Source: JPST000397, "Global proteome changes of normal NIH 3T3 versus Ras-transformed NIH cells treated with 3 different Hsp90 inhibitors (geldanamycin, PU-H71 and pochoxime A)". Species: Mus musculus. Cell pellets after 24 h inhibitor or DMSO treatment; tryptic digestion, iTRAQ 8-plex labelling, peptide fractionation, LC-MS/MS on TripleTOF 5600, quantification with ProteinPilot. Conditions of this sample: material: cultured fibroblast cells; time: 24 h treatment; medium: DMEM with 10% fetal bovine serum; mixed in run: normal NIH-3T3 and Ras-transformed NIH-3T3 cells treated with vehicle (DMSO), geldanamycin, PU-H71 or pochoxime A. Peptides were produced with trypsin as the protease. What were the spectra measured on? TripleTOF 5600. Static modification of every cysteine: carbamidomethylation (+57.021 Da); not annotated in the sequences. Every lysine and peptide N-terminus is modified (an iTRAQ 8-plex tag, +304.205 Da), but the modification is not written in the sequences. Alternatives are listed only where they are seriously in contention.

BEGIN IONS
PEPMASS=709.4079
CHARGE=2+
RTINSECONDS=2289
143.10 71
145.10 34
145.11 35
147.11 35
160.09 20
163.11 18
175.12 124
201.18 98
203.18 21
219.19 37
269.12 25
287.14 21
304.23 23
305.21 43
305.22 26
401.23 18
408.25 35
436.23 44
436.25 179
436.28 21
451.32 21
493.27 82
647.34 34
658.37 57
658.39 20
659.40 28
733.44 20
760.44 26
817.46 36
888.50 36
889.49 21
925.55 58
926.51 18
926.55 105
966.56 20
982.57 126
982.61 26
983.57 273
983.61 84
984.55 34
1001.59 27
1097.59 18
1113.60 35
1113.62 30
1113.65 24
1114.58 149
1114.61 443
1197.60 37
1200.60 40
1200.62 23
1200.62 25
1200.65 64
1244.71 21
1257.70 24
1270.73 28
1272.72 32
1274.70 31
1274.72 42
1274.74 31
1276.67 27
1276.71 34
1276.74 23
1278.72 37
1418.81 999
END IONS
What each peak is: 175.12 is y1 +R; 658.39 is y6; 925.55 is y9 +PGI; 982.57 is y10 +G; 436.25 is b1 +M; 493.27 is b2 +G; 647.34 is b4 +PG; 760.44 is b5 +I; 817.46 is b6 +G; 888.50 is b7 +A; 1001.59 is b8 +I; 287.14 is y2-NH3; 983.57 is b8-H2O
Possible peptides: {"MGPGIGAILER": "99%"}
Mods: only the fixed ones
Chemical formula: C55[13C]7H108N17[15N]O17S
Error: -3.8 ppm
Cleavages seen: 8 of 10
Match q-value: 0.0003
Protein match: Myelin expression factor 2 (Myef2, Q8C854)
Taxon: Mus musculus
Neutral mass: 1416.801 Da
Residues the ladder does not order: P3-G4, L9-E10